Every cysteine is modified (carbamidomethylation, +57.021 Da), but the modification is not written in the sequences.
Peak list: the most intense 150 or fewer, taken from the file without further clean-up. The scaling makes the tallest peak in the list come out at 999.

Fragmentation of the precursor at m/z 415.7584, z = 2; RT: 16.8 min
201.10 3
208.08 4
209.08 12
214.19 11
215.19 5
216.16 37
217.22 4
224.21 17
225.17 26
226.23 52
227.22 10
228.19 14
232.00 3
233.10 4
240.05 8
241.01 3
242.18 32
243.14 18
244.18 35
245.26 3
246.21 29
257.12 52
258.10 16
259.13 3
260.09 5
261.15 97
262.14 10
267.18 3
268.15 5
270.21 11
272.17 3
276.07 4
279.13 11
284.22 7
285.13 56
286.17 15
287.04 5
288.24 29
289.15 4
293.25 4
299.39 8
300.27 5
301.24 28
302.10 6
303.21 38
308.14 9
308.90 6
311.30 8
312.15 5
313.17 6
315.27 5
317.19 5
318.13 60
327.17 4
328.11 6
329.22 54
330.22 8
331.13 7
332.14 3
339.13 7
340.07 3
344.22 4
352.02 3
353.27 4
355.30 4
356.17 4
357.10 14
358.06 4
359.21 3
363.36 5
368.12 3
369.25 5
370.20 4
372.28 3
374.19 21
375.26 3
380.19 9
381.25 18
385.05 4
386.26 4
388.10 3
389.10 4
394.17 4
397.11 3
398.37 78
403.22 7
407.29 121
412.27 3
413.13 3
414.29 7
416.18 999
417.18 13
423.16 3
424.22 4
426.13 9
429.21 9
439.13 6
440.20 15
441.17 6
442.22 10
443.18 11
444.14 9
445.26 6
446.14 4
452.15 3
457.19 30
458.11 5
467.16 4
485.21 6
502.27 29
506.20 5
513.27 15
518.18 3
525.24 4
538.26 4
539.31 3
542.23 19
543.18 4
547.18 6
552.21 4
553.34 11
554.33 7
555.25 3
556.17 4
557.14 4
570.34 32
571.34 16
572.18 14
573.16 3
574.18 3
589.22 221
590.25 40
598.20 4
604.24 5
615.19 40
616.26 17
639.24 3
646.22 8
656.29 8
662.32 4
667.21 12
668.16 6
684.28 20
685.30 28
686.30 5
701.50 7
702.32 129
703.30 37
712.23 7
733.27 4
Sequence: KLSGAINK
ID confidence: very high, 99%
PTMs: none
Calculated mass: 829.5022 Da
Precursor error: +0.1 ppm
Matched intensity: 27%
Bonds covered: 5 of 7
From protein: Protein RecA (recA, P16971)
Location: 175-182
Taxon: Bacillus subtilis
Peak labels: 589.22 = y6, 702.32 = y7, 261.15 = y2, 329.22 = b3, 590.25 = y6+i, 703.30 = y7+i, 570.34 = b6, 242.18 = b2, 457.19 = b5, 502.27 = y5, 301.24 = a3, 225.17 = b2-NH3, 374.19 = y3, 224.21 = b2-H2O, 571.34 = b6+i, 440.20 = b5-NH3, 553.34 = b6-NH3, 214.19 = a2, 441.17 = b5-NH3+i, 485.21 = y5-NH3, 458.11 = b5+i, 375.26 = y3+i

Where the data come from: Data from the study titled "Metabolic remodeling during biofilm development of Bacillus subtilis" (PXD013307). Species sampled: Bacillus subtilis subsp. subtilis NCIB 3610 = ATCC 6051 = DSM 10. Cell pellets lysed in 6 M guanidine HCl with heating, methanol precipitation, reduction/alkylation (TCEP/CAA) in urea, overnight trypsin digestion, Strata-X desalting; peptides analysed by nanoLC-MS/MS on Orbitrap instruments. Conditions of this sample: strain: NCIB 3610; material: pellicle biofilm cells; time: 32 h. Proteolysis: trypsin. Fragmentation was carried out by HCD. The fragment scans are low resolution (about ±0.5 m/z).